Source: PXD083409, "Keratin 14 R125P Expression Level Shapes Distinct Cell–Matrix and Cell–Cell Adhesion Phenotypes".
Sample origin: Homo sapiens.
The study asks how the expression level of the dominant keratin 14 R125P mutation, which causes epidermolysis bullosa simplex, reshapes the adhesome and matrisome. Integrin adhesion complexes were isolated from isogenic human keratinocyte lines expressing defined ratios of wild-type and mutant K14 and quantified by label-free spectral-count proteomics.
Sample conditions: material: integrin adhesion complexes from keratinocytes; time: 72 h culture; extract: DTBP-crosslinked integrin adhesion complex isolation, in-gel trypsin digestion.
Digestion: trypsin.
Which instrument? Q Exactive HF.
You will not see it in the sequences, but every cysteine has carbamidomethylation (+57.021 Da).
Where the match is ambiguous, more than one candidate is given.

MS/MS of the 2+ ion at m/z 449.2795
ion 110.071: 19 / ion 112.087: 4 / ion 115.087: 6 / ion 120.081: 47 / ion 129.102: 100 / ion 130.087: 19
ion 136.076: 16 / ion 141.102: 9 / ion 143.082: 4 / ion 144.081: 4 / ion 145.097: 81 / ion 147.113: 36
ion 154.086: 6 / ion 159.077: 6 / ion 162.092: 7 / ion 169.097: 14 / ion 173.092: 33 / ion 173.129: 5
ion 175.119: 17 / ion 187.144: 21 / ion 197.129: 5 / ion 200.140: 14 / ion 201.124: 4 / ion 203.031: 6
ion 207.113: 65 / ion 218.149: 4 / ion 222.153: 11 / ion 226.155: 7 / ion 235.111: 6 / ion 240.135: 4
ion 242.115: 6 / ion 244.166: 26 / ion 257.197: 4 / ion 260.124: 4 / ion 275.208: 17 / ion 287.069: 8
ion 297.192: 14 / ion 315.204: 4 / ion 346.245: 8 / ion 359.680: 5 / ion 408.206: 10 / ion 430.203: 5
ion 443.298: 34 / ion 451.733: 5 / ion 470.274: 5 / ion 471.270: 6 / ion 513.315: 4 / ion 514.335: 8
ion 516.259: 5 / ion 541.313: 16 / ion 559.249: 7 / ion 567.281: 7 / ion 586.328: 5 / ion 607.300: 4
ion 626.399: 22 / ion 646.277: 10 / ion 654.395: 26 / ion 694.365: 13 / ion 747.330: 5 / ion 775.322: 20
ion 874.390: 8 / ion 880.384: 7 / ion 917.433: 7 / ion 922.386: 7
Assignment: SPAKAKAPK (likely, 75%); else APKSPAKAK (long shot, 5%); else none of these (long shot, 20%)
More than one peptide fits the precursor and some of the fragments.
Assignments under the best match:
129.102 → y1-H2O
130.087 → y1-NH3
147.113 → y1
222.153 → y4++
226.155 → y2-H2O
244.166 → y2
297.192 → y3-H2O
315.204 → y3
443.298 → y4
514.335 → y5
626.399 → a7
654.395 → b7